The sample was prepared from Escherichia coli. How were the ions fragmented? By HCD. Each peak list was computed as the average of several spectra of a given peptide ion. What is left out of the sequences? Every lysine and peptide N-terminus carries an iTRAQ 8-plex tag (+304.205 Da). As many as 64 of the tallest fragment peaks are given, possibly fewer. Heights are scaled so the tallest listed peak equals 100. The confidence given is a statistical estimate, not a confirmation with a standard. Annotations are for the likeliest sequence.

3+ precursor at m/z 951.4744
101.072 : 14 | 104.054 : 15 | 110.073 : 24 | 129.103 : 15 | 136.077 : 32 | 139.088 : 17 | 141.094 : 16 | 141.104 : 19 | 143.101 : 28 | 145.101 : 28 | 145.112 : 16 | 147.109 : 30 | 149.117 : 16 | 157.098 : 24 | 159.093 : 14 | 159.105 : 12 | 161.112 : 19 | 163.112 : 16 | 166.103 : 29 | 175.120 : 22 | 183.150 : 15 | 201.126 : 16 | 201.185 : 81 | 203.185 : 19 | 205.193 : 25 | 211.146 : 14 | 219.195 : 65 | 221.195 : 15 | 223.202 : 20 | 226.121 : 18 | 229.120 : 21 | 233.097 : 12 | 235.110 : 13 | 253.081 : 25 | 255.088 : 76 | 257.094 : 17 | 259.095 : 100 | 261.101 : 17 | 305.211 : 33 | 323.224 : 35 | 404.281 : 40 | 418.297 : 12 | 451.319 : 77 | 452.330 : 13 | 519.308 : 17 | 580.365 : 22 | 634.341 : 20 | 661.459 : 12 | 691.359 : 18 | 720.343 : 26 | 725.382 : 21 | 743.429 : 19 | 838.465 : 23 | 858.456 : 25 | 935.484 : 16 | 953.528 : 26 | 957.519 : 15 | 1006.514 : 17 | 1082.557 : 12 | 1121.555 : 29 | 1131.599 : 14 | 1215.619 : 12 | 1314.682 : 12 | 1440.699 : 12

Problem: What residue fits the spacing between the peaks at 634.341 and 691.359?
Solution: The observed gap, 57.018, agrees with the residue mass of glycine (G), 57.021.

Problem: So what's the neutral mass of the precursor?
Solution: 2851.401 Da, found by subtracting 1.00728 from the m/z and multiplying the difference by 3.

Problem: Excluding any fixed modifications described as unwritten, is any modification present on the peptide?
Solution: Yes. The peptide carries the following: deamidation on N2.

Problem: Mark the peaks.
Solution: y1 +K (451.32), y2 +E (580.37), y3 +Y (743.43), y4 +D (858.46), y5 +V (957.52), y7 +EE (1215.62), y8 +V (1314.68), b1 +V (404.28), b2 +N(deam) (519.31), b3 +D (634.34), b4 +G (691.36), b6 +PF (935.48), b7 +A (1006.51), b8 +D (1121.56), Imm-Y (136.08), tag ion (305.21), y1 isotope (452.33)

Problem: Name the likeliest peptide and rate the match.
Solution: VN(deam)DGPFADFNGVVEEVDYEK 99%

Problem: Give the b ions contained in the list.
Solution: b1, b2, b3, b4, b6, b7 and b8.